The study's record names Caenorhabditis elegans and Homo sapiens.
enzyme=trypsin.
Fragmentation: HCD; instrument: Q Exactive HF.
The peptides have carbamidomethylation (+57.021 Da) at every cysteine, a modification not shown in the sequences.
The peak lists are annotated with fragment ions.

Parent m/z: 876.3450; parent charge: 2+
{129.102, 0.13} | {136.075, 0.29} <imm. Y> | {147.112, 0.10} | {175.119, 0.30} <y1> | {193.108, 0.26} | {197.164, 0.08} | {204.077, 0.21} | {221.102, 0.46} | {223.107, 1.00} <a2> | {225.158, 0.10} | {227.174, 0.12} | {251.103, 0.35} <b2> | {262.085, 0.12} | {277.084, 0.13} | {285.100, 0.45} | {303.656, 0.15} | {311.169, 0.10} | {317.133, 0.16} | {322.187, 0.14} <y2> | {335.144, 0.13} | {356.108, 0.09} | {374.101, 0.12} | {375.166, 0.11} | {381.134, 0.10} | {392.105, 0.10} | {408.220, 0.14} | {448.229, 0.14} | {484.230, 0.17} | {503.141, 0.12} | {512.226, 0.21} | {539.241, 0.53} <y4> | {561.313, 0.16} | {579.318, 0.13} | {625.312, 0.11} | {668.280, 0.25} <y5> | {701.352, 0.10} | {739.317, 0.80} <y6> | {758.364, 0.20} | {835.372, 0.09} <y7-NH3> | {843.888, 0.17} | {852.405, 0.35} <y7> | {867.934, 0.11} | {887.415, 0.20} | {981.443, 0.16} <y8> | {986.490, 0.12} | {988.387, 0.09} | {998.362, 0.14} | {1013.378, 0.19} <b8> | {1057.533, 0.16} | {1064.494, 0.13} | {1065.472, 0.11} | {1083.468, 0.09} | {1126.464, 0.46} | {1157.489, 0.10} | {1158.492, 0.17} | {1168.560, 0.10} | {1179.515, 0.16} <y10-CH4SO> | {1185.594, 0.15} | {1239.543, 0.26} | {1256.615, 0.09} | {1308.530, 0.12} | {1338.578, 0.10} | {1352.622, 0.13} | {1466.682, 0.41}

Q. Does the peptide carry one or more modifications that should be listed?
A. Affirmative: oxidation on M6.

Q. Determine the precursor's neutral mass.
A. Multiplying (m/z − 1.00728) by 2 gives a neutral mass of 1750.675 Da.

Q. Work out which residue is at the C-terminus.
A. R (arginine).

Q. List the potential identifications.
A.
  SYEEDM[Oxidation]EIAEGCFR - 0.99

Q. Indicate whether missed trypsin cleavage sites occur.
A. Zero.

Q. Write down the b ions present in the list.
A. b2 and b8.

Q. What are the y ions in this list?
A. y1, y2, y4, y5, y6, y7 and y8.